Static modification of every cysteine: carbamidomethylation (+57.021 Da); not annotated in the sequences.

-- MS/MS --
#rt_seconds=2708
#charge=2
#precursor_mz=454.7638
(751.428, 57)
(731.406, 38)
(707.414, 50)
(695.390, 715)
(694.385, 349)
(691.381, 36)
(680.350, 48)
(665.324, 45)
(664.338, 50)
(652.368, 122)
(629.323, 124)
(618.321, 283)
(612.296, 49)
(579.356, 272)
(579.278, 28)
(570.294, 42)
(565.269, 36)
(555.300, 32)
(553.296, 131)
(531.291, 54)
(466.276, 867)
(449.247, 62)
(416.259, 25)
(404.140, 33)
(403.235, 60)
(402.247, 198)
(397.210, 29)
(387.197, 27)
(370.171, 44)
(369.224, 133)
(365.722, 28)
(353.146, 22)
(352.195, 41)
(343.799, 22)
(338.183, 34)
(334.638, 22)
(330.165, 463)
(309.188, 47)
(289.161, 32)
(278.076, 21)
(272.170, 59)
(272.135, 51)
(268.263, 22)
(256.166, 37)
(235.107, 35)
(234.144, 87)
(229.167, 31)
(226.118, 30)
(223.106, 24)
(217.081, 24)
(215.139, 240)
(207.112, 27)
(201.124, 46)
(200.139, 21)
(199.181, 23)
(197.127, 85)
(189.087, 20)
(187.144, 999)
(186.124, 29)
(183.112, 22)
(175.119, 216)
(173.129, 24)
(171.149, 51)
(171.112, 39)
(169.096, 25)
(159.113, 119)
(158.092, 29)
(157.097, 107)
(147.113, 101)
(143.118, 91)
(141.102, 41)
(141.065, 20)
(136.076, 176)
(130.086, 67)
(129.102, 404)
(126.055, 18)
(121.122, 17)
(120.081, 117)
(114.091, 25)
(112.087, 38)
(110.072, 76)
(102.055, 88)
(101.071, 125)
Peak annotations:
ion	m/z
y1	175.119
y2	338.183
y3	466.276
y5	694.385
b2	215.139
y1-NH3	158.092
y3-NH3	449.247
b2-H2O	197.127
a2	187.144
immonium R-NH3	112.087
immonium Y	136.076
First choice: TLLDKYR (very low, 35%) or GVVVGVYSK selected as M+1 (very low, 10%) or anything else (low, 55%)
The evidence is split between these peptides.
Precursor neutral mass: 907.513 Da

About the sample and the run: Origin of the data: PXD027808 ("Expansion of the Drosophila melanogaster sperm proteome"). Species: Drosophila melanogaster. The protease here was trypsin. For these measurements the instrument was Q Exactive.